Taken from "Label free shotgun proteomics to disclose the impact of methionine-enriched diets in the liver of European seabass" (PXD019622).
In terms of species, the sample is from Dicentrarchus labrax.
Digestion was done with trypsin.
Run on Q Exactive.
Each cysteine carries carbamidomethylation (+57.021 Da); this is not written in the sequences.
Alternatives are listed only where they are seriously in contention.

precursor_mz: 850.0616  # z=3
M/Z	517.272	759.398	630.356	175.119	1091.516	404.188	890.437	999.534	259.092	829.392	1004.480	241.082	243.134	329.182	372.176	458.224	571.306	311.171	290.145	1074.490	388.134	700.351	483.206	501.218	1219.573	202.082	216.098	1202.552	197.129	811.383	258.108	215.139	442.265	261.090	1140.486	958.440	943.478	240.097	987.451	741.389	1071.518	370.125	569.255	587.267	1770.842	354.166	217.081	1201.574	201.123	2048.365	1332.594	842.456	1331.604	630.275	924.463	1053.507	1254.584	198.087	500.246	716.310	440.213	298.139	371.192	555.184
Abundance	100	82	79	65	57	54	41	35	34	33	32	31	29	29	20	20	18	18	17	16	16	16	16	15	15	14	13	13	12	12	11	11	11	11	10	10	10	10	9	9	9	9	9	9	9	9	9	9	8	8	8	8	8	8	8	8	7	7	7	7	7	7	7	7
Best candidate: ISQLEEELEEEQSNMEILNDR
ID confidence: near certain, 99%
Modified residues: none | Error: -0.7 ppm | Intensity explained: 83% | Bond coverage: 17 of 20 | Protein match: Myosin heavy chain 11 (myh11a, A0A8C4HLP8) | Residues: 1767-1787 | Organism: Dicentrarchus labrax | Precursor neutral mass: 2547.163 Da | Order not fixed by the main ion series: I1-S2, L8-E9
Fragment ions: [(517.272, "y4"), (759.398, "y6"), (630.356, "y5"), (175.119, "y1"), (1091.516, "y9"), (404.188, "y3"), (890.437, "y7"), (259.092, "internal-EE"), (829.392, "b7"), (1004.480, "y8"), (241.082, "internal-EE-H2O"), (243.134, "internal-LE"), (329.182, "b3"), (372.176, "internal-LEE"), (458.224, "internal-SQLE"), (571.306, "b5"), (311.171, "b3-H2O"), (290.145, "y2"), (1074.490, "y9-NH3"), (388.134, "internal-EEE"), (700.351, "b6"), (501.218, "internal-LEEE"), (1219.573, "y10"), (202.082, "internal-SN"), (216.098, "internal-SQ"), (1202.552, "y10-NH3"), (811.383, "b7-H2O"), (258.108, "internal-EQ"), (215.139, "internal-LE-CO"), (442.265, "b4"), (261.090, "internal-ME"), (240.097, "internal-EQ-H2O"), (987.451, "y8-NH3"), (741.389, "y6-H2O"), (1071.518, "b9"), (370.125, "internal-EEE-H2O"), (354.166, "internal-LEE-H2O"), (201.123, "b2"), (924.463, "b8-H2O"), (1053.507, "b9-H2O"), (198.087, "internal-SQ-H2O"), (500.246, "y4-NH3"), (371.192, "internal-QLE")]